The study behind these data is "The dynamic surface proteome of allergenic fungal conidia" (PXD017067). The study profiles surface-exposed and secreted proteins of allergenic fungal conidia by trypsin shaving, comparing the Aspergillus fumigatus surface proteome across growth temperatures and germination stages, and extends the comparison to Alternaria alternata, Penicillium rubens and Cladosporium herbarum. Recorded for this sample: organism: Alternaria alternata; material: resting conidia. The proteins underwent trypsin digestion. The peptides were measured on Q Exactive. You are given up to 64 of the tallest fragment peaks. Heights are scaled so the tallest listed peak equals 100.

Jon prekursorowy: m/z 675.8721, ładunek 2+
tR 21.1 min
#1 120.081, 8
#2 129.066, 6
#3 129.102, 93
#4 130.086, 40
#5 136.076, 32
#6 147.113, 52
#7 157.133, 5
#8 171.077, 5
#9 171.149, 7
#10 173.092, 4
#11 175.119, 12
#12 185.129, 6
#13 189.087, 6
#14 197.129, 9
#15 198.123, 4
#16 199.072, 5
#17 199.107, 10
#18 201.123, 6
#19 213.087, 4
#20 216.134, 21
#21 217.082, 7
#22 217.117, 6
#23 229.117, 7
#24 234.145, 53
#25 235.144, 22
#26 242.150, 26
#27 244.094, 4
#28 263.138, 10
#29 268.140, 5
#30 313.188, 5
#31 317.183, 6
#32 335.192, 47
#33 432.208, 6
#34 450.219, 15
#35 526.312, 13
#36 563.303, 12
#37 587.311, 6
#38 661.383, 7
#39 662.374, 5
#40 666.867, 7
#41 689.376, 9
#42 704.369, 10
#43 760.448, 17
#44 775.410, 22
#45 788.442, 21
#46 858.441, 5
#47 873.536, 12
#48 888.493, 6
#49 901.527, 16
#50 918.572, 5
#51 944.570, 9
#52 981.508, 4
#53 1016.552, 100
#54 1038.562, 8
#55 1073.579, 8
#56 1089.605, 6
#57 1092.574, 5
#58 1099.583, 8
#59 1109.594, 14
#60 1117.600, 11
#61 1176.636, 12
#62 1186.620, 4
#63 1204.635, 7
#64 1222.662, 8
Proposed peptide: GAIAGRYVLDTSK (confidence 99%)
Formula: C59H99N17O19
Precursor error: -0.5 ppm
Explained intensity: 84%
Backbone bonds with an ion: 10 of 12
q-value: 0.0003
Precursor neutral mass: 1349.730 Da
Ion assignments: b2 (129.07), y1-H2O (129.10), y1-NH3 (130.09), imm. Y (136.08), y1 (147.11), int AI-CO (157.13), int TS-H2O (171.08), int AI (185.13), int TS (189.09), int DT-H2O (199.07), int LD-CO (201.12), y2-H2O (216.13), int DT (217.08), y2-NH3 (217.12), int LD (229.12), y2 (234.15), int YV-CO (235.14), b3 (242.15), int YV (263.14), b4 (313.19), y3-H2O (317.18), y3 (335.19), y4-H2O (432.21), y4 (450.22), b6 (526.31), y5 (563.30), a7 (661.38), y6 (662.37), precursor-H2O++ (666.87), b7 (689.38), a8 (760.45), b8 (788.44), a9 (873.54), b9 (901.53), b10 (1016.55), y9 (1038.56), a11 (1089.61), y10-NH3 (1092.57), b11-H2O (1099.58), y10 (1109.59), b11 (1117.60), a12 (1176.64), b12-H2O (1186.62), b12 (1204.64)